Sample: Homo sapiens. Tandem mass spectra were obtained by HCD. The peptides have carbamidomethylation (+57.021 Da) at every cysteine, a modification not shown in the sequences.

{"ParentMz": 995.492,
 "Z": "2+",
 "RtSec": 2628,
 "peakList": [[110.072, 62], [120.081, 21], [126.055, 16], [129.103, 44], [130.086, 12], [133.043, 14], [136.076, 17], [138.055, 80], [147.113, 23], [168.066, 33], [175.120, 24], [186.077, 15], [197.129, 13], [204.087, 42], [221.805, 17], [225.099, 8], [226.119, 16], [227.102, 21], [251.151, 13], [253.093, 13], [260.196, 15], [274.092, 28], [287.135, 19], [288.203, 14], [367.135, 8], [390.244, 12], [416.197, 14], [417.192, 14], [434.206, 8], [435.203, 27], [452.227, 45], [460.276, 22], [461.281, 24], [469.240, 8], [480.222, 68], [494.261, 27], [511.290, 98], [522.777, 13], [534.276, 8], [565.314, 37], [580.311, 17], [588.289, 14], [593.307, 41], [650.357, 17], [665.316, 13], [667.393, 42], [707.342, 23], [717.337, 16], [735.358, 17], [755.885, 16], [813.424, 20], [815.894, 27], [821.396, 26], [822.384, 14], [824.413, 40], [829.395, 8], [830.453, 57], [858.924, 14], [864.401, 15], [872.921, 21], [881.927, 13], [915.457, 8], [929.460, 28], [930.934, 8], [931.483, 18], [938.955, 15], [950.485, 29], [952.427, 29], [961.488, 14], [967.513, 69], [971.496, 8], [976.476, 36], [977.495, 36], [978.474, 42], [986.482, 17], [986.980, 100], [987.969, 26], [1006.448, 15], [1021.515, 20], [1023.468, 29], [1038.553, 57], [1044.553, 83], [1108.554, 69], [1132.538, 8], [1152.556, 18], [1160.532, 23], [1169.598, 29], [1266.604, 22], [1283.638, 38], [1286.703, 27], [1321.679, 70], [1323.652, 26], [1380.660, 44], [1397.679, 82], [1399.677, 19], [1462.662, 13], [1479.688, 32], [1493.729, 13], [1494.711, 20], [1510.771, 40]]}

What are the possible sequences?
LNDHLNNMAHYRPPALN
Estimated confidence: very strong

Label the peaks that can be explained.
986.980 = parent-NH3++; 511.290 = y5; 1397.679 = y12; 967.513 = y8; 480.222 = b4; 110.072 = imm H; 1038.553 = y9; 830.453 = y7; 452.227 = a4; 1380.660 = y12-NH3; 667.393 = y6; 593.307 = b5; 824.413 = y14++; 1510.771 = y13; 1283.638 = y11; 565.314 = a5; 1479.688 = b12; 952.427 = b8; 1169.598 = y10; 950.485 = y8-NH3; 1023.468 = b9; 929.460 = b16++; 494.261 = y5-NH3; 815.894 = y14-NH3++; 821.396 = b7; 707.342 = b6; 1160.532 = b10; 1266.604 = y11-NH3; 872.921 = b15++; 813.424 = y7-NH3; 1021.515 = y9-NH3; 1152.556 = y10-NH3; 136.076 = imm Y; 986.482 = parent-H2O++; 650.357 = y6-NH3; 755.885 = y13++; 938.955 = y16++; 1006.448 = b9-NH3; 864.401 = b15-NH3++; 881.927 = y15++; 253.093 = internal DH; 1462.662 = b12-NH3; 1493.729 = y13-NH3; 251.151 = internal HL; 225.099 = internal DH-CO; 367.135 = internal NDH; 1132.538 = a10

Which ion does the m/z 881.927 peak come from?
The peak at m/z 881.927 is the ion y15++, which here means the last 15 residues (DHLNNMAHYRPPALN), charge 2+.

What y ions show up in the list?
y5, y6, y7, y8, y9, y10, y11, y12, y13, y14, y15 and y16.